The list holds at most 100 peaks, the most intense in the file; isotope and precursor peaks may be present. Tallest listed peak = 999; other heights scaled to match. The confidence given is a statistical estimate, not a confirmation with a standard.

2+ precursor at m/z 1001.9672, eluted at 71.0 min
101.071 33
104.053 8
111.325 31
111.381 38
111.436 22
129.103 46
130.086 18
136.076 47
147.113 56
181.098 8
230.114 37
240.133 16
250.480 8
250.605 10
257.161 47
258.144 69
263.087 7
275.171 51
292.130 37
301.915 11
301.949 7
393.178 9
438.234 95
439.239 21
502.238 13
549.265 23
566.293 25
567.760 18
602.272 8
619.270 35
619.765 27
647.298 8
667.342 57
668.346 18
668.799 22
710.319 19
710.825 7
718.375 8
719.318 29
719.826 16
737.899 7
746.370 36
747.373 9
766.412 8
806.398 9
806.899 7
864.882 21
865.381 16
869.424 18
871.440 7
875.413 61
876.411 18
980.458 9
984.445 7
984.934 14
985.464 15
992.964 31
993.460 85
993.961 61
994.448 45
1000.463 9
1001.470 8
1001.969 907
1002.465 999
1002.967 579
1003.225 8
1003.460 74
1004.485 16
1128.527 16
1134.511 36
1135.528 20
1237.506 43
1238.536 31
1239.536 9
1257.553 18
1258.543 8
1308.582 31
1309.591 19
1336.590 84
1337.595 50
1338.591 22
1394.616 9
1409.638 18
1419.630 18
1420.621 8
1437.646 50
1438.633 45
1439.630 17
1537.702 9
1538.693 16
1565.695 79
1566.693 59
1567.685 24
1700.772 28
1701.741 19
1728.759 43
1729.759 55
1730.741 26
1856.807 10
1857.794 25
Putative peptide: MMERVVEQMCVTQYQK - very strong
Modifications: none; Backbone bonds with an ion: 13 of 15; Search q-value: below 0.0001; Neutral mass: 2001.920 Da; Order not fixed by the main ion series: R4-V5
Annotation:
147.113: y1
275.171: y2
438.234: y3
566.293: y4
667.342: y5
766.412: y6
869.424: y7
1128.527: y9
1257.553: y10
806.398: y13++
263.087: b2
647.298: b5
746.370: b6
875.413: b7
502.238: b8++
1134.511: b9
567.760: b9++
1237.506: b10
619.270: b10++
1336.590: b11
668.799: b11++
1437.646: b12
719.318: b12++
1565.695: b13
1728.759: b14
864.882: b14++
1856.807: b15
129.103: y1-H2O
130.086: y1-NH3
257.161: y2-H2O
258.144: y2-NH3
549.265: y4-NH3
985.464: b8-H2O
1419.630: b12-H2O
710.319: b12-H2O++
718.375: a6
1409.638: a12
1537.702: a13
1700.772: a14
992.964: precursor-H2O++
993.460: precursor-NH3++
1001.969: precursor++
230.114: int TQ
292.130: int QY
393.178: int TQY
101.071: Imm-Q
104.053: Imm-M
136.076: Imm-Y
439.239: y3 isotope
668.346: y5 isotope
710.825: b12-H2O++ isotope
719.826: b12++ isotope
747.373: b6 isotope
806.899: y13++ isotope
865.381: b14++ isotope
876.411: b7 isotope
993.961: precursor-NH3++ isotope
1002.465: precursor++ isotope
1002.967: precursor++ 2nd isotope
1003.460: precursor++ 3rd isotope
1337.595: b11 isotope
1338.591: b11 2nd isotope
1538.693: a13 isotope
1566.693: b13 isotope
1567.685: b13 2nd isotope
1729.759: b14 isotope

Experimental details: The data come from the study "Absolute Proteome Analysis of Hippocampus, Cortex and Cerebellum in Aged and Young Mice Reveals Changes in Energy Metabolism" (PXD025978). Species sampled: Mus musculus. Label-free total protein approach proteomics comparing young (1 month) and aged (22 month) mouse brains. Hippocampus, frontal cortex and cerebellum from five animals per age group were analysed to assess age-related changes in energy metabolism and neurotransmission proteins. Recorded for this sample: strain: C57BL/10J; extract: SDS lysate, MED FASP LysC and trypsin digest. The proteins were cleaved with trypsin. MS instrument: Q Exactive HF | fragmentation: HCD.